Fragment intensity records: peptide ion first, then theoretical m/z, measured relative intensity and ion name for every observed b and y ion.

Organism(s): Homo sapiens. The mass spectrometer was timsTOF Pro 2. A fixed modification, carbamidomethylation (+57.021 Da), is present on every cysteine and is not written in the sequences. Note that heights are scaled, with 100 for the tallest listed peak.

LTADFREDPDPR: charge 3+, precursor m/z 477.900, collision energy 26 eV
Masse 272.1717 Int. 100.0 [y2]
Masse 484.2514 Int. 8.8 [y4]
Masse 573.7623 Int. 27.2 [y9²⁺]
Masse 609.2809 Int. 38.2 [y10²⁺]
Masse 659.8047 Int. 42.7 [y11²⁺]

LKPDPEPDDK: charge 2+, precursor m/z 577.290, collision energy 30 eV
Masse 242.1863 Int. 49.7 [b2]
Masse 262.1397 Int. 18.5 [y2]
Masse 454.2660 Int. 34.9 [b4]
Masse 474.2195 Int. 44.1 [y4]
Masse 603.2620 Int. 26.7 [y5]
Masse 700.3148 Int. 49.7 [y6]
Masse 815.3417 Int. 22.0 [y7]
Masse 892.4411 Int. 11.3 [b8]
Masse 912.3945 Int. 100.0 [y8]

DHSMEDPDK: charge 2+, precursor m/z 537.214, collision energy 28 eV
Masse 253.0931 Int. 42.5 [b2]
Masse 262.1397 Int. 52.5 [y2]
Masse 340.1252 Int. 20.1 [b3]
Masse 359.1925 Int. 86.0 [y3]
Masse 471.1656 Int. 34.6 [b4]
Masse 474.2195 Int. 34.6 [y4]
Masse 600.2083 Int. 35.2 [b5]
Masse 603.2620 Int. 32.4 [y5]
Masse 715.2352 Int. 62.5 [b6]
Masse 734.3026 Int. 34.6 [y6]
Masse 821.3345 Int. 100.0 [y7]
Masse 927.3149 Int. 17.3 [b8]

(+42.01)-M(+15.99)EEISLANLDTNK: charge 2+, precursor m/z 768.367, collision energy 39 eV
Masse 319.0958 Int. 51.7 [b2]
Masse 362.2034 Int. 30.3 [y3]
Masse 448.1384 Int. 100.0 [b3]
Masse 477.2303 Int. 61.8 [y4]
Masse 561.2225 Int. 13.5 [b4]
Masse 590.3144 Int. 11.2 [y5]
Masse 648.2545 Int. 40.5 [b5]
Masse 704.3574 Int. 43.8 [y6]
Masse 775.3945 Int. 82.0 [y7]
Masse 832.3757 Int. 13.5 [b7]
Masse 888.4785 Int. 14.6 [y8]
Masse 946.4186 Int. 42.7 [b8]
Masse 975.5106 Int. 40.5 [y9]
Masse 1088.5946 Int. 27.0 [y10]
Masse 1217.6372 Int. 24.7 [y11]
Masse 1346.6798 Int. 31.5 [y12]

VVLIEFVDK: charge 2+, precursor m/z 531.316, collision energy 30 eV
Masse 361.2082 Int. 75.5 [y3]
Masse 508.2766 Int. 43.4 [y4]
Masse 637.3192 Int. 77.3 [y5]
Masse 750.4033 Int. 90.6 [y6]
Masse 863.4873 Int. 100.0 [y7]

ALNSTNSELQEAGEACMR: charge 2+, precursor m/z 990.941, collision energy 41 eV
Masse 299.1714 Int. 100.0 [b3]
Masse 306.1594 Int. 79.4 [y2]
Masse 386.2034 Int. 61.8 [b4]
Masse 466.1901 Int. 66.2 [y3]
Masse 487.2511 Int. 33.8 [b5]
Masse 537.2272 Int. 38.2 [y4]
Masse 601.2940 Int. 29.4 [b6]
Masse 666.2698 Int. 69.1 [y5]
Masse 688.3260 Int. 38.2 [b7]
Masse 723.2913 Int. 80.9 [y6]
Masse 794.3284 Int. 39.7 [y7]
Masse 817.3687 Int. 38.2 [b8]
Masse 923.3710 Int. 14.7 [y8]
Masse 930.4527 Int. 36.8 [b9]
Masse 1051.4296 Int. 19.1 [y9]
Masse 1058.5112 Int. 29.4 [b10]
Masse 1164.5135 Int. 17.7 [y10]
Masse 1187.5538 Int. 38.2 [b11]
Masse 1293.5562 Int. 16.2 [y11]
Masse 1315.6124 Int. 16.2 [b13]
Masse 1444.6550 Int. 35.3 [b14]

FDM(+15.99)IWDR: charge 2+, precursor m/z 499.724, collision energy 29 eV
Masse 263.1026 Int. 97.3 [b2]
Masse 410.1380 Int. 78.6 [b3]
Masse 476.2252 Int. 100.0 [y3]
Masse 523.2221 Int. 20.5 [b4]
Masse 589.3093 Int. 63.4 [y4]
Masse 736.3447 Int. 43.8 [y5]
Masse 851.3716 Int. 73.2 [y6]

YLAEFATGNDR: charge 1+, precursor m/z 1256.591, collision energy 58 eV
Masse 277.1547 Int. 78.0 [b2]
Masse 348.1918 Int. 86.0 [b3]
Masse 461.2103 Int. 24.0 [y4]
Masse 477.2344 Int. 46.0 [b4]
Masse 562.2580 Int. 50.0 [y5]
Masse 624.3028 Int. 48.0 [b5]
Masse 633.2951 Int. 98.0 [y6]
Masse 695.3399 Int. 66.0 [b6]
Masse 780.3635 Int. 64.0 [y7]
Masse 796.3876 Int. 62.0 [b7]
Masse 909.4061 Int. 100.0 [y8]
Masse 967.4520 Int. 56.0 [b9]
Masse 980.4432 Int. 48.0 [y9]
Masse 1093.5272 Int. 20.0 [y10]

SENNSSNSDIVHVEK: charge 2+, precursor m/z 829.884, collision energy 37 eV
Masse 445.1678 Int. 46.0 [b4]
Masse 512.2827 Int. 22.0 [y4]
Masse 532.1998 Int. 46.0 [b5]
Masse 611.3511 Int. 100.0 [y5]
Masse 733.2747 Int. 60.0 [b7]
Masse 926.4942 Int. 70.0 [y8]
Masse 1127.5691 Int. 22.0 [y10]